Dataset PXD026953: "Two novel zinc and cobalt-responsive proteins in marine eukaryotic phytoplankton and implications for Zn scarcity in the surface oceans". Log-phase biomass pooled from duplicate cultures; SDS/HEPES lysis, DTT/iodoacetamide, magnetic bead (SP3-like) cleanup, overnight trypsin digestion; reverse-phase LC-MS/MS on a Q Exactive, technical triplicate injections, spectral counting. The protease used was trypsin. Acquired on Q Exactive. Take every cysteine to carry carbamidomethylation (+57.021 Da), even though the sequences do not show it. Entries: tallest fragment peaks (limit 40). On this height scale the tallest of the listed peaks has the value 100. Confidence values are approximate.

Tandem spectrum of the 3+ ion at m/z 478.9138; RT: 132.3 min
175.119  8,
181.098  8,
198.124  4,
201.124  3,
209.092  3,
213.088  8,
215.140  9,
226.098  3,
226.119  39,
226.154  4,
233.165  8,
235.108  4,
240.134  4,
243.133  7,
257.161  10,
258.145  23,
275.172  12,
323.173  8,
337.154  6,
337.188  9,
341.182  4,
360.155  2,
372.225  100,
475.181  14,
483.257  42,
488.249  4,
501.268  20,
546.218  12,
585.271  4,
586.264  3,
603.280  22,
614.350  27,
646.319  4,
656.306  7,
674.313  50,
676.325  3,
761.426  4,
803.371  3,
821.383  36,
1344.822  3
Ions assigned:
y2	275.17
y3	372.23
y4	501.27
y5	614.35
y6	761.43
b2	226.15
b3	341.18
b4	488.25
b5	603.28
b6	674.31
b7	821.38
y2-H2O	257.16
y2-NH3	258.15
y4-H2O	483.26
b3-H2O	323.17
b5-H2O	585.27
b6-H2O	656.31
b7-H2O	803.37
a6	646.32
PQ-CO internal	198.12
PD internal	213.09
IE-CO internal	215.14
PQ internal	226.12
IE internal	243.13
PDF internal	360.16
PDFD internal	475.18
PDFDA internal	546.22
Best hit: KPDFDAFIEPQK (0.99)
Mods: none
Elemental formula: C67H99N15O20
Calculated mass: 1433.7191 Da
Mass error: +0.3 ppm
Share of listed intensity explained: 88%